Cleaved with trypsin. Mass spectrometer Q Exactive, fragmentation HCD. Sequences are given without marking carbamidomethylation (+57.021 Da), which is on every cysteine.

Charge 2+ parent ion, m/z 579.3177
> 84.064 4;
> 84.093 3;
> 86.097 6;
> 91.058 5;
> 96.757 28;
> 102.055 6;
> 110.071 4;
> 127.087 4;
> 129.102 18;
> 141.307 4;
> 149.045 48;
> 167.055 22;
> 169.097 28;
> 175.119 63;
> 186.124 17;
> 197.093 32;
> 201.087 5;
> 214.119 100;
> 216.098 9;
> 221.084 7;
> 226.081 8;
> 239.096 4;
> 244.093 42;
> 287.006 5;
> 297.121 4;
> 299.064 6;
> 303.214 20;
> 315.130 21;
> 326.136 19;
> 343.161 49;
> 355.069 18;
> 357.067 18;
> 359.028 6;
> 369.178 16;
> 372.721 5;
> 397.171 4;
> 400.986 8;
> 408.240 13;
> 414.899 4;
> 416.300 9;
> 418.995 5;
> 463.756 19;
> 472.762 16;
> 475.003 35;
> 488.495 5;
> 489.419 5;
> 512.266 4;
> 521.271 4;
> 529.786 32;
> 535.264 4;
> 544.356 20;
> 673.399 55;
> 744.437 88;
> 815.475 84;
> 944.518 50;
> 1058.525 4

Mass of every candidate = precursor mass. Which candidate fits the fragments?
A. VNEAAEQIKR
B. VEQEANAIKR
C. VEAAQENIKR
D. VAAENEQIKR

A
Matched fragment ions of the b and y series: 14 for A, 4 for B, 4 for C and 6 for D.

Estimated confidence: 99%
Identified fragments: 86.097 L/I immonium | 102.055 E immonium | 175.119 y1 | 186.124 a2 | 197.093 b2-NH3 | 201.087 int EA | 214.119 b2 | 216.098 int NE-CO | 226.081 int NE-H2O | 244.093 int NE | 297.121 int NEA-H2O | 303.214 y2 | 315.130 int NEA | 326.136 b3-NH3 | 343.161 b3 | 372.721 y6 2+ | 397.171 b4-NH3 | 408.240 y7 2+ | 416.300 y3 | 463.756 y8-H2O 2+ | 472.762 y8 2+ | 521.271 y9-NH3 2+ | 529.786 y9 2+ | 544.356 y4 | 673.399 y5 | 744.437 y6 | 815.475 y7 | 944.518 y8